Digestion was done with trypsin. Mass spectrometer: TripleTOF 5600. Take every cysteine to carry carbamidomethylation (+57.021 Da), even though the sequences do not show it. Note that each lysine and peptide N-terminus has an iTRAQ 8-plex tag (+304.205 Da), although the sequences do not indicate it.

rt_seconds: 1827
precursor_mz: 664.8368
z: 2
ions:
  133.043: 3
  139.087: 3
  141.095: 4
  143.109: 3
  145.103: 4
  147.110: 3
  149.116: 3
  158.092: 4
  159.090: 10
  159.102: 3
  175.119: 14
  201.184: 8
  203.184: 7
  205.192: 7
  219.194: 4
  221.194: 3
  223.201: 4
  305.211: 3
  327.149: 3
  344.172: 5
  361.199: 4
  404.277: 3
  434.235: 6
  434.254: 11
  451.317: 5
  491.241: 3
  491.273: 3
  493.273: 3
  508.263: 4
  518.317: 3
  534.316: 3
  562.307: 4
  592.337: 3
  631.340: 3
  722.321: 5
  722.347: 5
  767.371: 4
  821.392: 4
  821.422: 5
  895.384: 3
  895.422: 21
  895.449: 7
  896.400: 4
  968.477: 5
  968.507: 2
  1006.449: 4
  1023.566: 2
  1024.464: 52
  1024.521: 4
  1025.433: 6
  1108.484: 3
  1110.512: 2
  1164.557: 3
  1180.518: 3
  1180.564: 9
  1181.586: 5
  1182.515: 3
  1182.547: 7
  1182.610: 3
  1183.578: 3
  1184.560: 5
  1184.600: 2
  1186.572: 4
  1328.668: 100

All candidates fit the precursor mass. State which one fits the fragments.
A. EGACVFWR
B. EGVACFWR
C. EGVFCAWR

A, peptide EGACVFWR. The counts of b and y ions that match are 11 for A, 8 for B and 6 for C.

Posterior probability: 99%
Ion assignments: 175.119 [y1+ +R], 361.199 [y2+ +W], 508.263 [y3+ +F], 767.371 [y5+ +CV], 895.422 [y7+ +GA], 434.254 [b1+ +E], 491.273 [b2+ +G], 562.307 [b3+ +A], 722.347 [b4+ +C], 821.422 [b5+ +V], 968.477 [b6+ +F], 158.092 [y1-NH3+], 344.172 [y2-NH3+], 491.241 [y3-NH3+], 821.392 [y6-NH3+], 534.316 [a3+], 1328.668 [parent+], 133.043 [imm. C(cam)], 159.090 [imm. W], 305.211 [tag ion]